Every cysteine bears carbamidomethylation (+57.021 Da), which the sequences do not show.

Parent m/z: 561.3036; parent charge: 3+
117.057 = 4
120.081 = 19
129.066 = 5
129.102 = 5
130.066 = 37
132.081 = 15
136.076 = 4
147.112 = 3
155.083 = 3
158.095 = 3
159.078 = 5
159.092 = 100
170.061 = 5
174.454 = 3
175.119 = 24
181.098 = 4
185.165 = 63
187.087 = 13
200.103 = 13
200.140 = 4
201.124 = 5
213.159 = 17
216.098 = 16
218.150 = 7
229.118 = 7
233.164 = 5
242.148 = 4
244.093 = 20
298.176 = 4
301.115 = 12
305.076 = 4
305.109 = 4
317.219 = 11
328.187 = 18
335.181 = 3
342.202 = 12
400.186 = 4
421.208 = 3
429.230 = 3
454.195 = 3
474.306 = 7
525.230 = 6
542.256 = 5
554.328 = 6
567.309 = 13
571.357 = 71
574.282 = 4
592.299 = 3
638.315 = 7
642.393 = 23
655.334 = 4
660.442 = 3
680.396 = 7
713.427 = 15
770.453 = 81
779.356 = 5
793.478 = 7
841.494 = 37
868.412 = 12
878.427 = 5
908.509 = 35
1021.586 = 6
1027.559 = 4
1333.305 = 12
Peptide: NEGVAALWAGAAPTVVR - strong
Elemental formula: C75H120N22O22; Precursor error: -3.4 ppm; Explained intensity: 55%; Backbone bonds with an ion: 12 of 16; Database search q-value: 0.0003; Source protein: Mitochondrial 2-oxoglutarate/malate carrier protein (SMACR_12602, A0A8S8ZQB5); Position in protein: 198-214; Species: Sordaria macrospora; Precursor neutral mass: 1680.889 Da; Residues whose order the peaks leave open: N1-E2, T14-V16
Explained peaks:
175.119 y1
474.306 y4
571.357 y5
642.393 y6
713.427 y7
770.453 y8
841.494 y9
1027.559 y10
244.093 b2
301.115 b3
400.186 b4
542.256 b6
655.334 b7
158.095 y1-NH3
554.328 y5-NH3
454.195 b5-NH3
525.230 b6-NH3
638.315 b7-NH3
216.098 a2
129.066 AG internal
200.103 AGA internal
201.124 TV internal
242.148 VAA internal
298.176 PTV internal
159.092 W immonium
Likely interfering peptide: VLDLISYVAK (2+, m/z 560.84): y1 147.112, b2 213.159, y2 218.150, y3 317.219, b3 328.187, y6 680.396, y7 793.478, y8 908.509

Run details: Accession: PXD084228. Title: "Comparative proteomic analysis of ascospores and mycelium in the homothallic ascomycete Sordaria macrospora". Sample origin: Sordaria macrospora. Sample conditions: genotype: wild type; medium: SWG medium. Proteolysis was carried out with trypsin. The peptide ions were fragmented by HCD; the mass spectrometer was Q Exactive HF.